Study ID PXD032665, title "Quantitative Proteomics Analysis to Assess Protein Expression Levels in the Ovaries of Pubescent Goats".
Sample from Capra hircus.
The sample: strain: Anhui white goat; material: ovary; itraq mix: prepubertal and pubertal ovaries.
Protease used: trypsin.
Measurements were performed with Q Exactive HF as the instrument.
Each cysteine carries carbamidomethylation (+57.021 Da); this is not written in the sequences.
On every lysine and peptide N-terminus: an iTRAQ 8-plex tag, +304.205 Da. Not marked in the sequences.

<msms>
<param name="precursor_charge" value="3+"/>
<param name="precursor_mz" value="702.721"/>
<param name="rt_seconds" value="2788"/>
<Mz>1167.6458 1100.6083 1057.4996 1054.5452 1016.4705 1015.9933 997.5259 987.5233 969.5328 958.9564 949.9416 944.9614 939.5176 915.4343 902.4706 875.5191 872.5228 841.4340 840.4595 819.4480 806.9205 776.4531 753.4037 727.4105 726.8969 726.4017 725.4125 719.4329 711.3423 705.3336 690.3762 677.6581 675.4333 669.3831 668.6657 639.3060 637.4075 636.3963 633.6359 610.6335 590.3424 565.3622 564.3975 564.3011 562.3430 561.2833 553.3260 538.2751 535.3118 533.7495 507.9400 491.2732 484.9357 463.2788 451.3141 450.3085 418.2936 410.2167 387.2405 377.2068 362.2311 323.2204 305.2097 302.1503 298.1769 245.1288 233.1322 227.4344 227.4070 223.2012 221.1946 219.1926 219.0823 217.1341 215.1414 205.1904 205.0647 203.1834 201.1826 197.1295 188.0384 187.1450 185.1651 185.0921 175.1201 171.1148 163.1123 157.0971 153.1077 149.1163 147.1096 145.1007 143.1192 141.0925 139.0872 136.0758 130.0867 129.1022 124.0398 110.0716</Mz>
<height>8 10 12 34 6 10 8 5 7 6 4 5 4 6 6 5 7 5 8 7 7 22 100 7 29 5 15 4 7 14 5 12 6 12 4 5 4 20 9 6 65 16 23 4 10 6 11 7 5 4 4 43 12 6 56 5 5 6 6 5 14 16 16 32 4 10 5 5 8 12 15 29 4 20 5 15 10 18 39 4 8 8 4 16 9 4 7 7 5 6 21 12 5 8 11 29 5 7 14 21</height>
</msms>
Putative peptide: GEVYPFGIVGM(+15.99)ANK 0.99
Mods: oxidation on M11
Formula: C82[13C]14H152N22[15N]2O26S
Share of listed intensity explained: 41%
Bonds covered: 11 of 13
Labelled peaks: 753.4037 b4, 590.3424 b3, 451.3141 y1, 491.2732 b2, 1054.5452 b7, 302.1503 int PFG, 136.0758 immonium Y, 776.4531 y5-CH4SO, 636.3963 y3, 305.2097 intact tag, 565.3622 y2, 725.4125 a4, 362.2311 b1, 562.3430 a3, 840.4595 y5, 997.5259 b6, 969.5328 a6, 463.2788 a2, 875.5191 y6-CH4SO, 719.4329 y4-CH4SO, 939.5176 y6